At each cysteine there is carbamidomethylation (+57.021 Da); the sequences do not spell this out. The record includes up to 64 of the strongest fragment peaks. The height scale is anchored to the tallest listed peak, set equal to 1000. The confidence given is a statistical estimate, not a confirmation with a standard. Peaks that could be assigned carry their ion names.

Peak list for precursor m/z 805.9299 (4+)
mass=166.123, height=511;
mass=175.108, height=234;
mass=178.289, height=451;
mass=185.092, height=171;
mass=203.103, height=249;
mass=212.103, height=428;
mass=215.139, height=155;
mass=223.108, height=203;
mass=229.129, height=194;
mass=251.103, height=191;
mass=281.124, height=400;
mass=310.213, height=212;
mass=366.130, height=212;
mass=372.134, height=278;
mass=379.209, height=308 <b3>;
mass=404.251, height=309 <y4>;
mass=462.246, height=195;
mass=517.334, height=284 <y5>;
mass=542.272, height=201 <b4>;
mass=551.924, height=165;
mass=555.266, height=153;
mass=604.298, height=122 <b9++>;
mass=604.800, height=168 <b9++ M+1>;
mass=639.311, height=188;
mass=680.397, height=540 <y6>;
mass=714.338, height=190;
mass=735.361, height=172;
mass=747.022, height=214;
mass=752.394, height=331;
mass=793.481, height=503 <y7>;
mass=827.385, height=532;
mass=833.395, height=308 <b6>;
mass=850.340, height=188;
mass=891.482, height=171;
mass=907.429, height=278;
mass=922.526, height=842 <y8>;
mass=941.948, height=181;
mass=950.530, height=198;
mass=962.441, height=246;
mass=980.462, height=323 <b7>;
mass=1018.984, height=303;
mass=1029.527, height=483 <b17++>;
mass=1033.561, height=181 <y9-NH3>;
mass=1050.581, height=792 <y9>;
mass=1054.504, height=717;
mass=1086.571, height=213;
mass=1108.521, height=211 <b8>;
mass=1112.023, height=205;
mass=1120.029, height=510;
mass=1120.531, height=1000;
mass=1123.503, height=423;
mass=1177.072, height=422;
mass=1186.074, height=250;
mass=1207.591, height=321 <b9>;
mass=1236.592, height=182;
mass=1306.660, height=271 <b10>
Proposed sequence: LQHYYQFQVVIKPSPDNIQELYLGSLK
How sure: near certain, 99%
Modifications: none
Molecular formula: C151H230N36O42
Calculated monoisotopic mass: 3219.6968 Da
Error: -2.0 ppm
Intensity explained: 35%
Bond coverage: 14 of 26
Source protein: Glycine--tRNA ligase alpha subunit (glyQ, P67026)
Position in protein: 77-103
Precursor neutral mass: 3219.690 Da
Order not shown by the fragments: L1-H3, Y5-Q6, I11-N17, G24-K27

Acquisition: Sample organism: Escherichia coli. Experimental condition: run type: fraction series; strain: K12; material: affinity pull-down eluate from cell lysate; genotype: SPA-tagged yacL; treatment: anti-FLAG pull-down, bait YacL; extract: sulfo-SDA crosslinked tryptic peptides, peptide size exclusion fraction; fraction: SEC fraction 05. Digestion of the proteins employed trypsin. The measurements were made on Orbitrap Fusion Lumos.